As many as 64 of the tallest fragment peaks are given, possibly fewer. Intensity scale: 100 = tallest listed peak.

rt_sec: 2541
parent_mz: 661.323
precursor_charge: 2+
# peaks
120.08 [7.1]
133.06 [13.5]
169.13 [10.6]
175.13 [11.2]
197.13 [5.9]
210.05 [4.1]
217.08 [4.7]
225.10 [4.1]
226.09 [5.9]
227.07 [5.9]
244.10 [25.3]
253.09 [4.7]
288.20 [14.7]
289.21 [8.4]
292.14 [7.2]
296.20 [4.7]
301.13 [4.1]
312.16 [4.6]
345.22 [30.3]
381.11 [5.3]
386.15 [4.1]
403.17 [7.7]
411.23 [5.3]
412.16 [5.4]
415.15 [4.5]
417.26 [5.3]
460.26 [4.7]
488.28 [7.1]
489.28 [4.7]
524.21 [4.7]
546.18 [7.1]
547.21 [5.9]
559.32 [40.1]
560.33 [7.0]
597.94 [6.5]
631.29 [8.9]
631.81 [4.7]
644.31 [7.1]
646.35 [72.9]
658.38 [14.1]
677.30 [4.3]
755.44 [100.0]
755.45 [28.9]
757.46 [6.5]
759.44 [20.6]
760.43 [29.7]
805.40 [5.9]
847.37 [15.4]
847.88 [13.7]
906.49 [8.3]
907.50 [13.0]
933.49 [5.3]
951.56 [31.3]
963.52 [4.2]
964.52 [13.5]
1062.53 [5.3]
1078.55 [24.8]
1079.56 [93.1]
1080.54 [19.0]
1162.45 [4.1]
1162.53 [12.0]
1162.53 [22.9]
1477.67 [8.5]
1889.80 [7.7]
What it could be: {"DQN[Deamidated]GFISAAELR": 0.30}
Labelled peaks: 646.35 (y(6)); 559.32 (y(5)); 244.10 (b(2)); 1078.55 (y(10)); 759.44 (y(7)); 288.20 (y(2)); 488.28 (y(4)); 546.18 (b(5)-NH3); 227.07 (b(2)-NH3); 963.52 (y(9))

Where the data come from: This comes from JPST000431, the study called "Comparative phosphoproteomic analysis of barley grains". The study asks how abscisic acid signalling through protein phosphorylation changes during after-ripening, when barley seed dormancy is lost. Phosphoproteomes of embryos from barley grains were compared. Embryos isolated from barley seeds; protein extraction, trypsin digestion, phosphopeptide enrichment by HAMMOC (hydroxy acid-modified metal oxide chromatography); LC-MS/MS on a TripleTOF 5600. Sample conditions: organism: Hordeum vulgare; material: seed embryo; extract: phosphopeptide enrichment (HAMMOC). Digested with trypsin. Spectra from TripleTOF 5600.